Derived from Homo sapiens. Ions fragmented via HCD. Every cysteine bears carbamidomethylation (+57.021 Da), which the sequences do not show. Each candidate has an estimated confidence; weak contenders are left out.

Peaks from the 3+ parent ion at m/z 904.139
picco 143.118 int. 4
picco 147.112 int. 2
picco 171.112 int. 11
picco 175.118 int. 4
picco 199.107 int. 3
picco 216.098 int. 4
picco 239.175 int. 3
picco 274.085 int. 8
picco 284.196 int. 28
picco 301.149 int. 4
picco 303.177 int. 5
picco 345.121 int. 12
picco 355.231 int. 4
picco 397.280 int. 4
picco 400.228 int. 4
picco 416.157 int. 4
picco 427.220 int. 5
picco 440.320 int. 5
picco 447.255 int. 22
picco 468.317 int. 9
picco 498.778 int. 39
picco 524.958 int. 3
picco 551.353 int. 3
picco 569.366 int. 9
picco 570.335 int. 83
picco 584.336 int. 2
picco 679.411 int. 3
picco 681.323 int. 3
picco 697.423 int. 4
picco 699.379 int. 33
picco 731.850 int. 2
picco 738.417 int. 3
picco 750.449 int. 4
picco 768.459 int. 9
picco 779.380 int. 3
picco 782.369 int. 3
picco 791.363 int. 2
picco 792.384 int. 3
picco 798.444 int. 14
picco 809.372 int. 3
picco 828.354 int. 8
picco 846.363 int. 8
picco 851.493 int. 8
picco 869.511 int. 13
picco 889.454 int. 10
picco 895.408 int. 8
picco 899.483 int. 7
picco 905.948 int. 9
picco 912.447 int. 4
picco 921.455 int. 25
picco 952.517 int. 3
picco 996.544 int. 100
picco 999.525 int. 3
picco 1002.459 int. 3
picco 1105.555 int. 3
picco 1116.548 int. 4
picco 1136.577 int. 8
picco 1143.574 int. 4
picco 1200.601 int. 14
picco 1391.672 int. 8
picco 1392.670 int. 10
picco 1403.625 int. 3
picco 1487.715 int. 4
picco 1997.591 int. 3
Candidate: AVLLATQATPSGLGTEGM[+15.9949]PTVEPGLQR (99%)
Modifications: oxidation on M18 | Chemical formula: C116H196N32O40S | Calculated mass: 2709.4007 Da | Cleavages seen: 17 of 26 | From protein: Putative RNA-binding protein 15B (RBM15B, Q8NDT2) | Residues: 792-818
Fragment matches:
996.544: y9
570.335: y5
498.778: y9 2+
699.379: y6
284.196: b3
921.455: y18 2+
1200.601: y11
798.444: y7
869.511: b9
171.112: b2
889.454: y18-CH4SO 2+
468.317: b5
768.459: b8
569.366: b6
851.493: b9-H2O
427.220: int PTVE
303.177: y2
440.320: a5
397.280: b4
175.118: y1
1143.574: y10
912.447: y18-H2O 2+
750.449: b8-H2O
697.423: b7
301.149: int ATQ
1487.715: y14
143.118: a2
679.411: b7-H2O
199.107: int TP
551.353: b6-H2O
792.384: y15-NH3 2+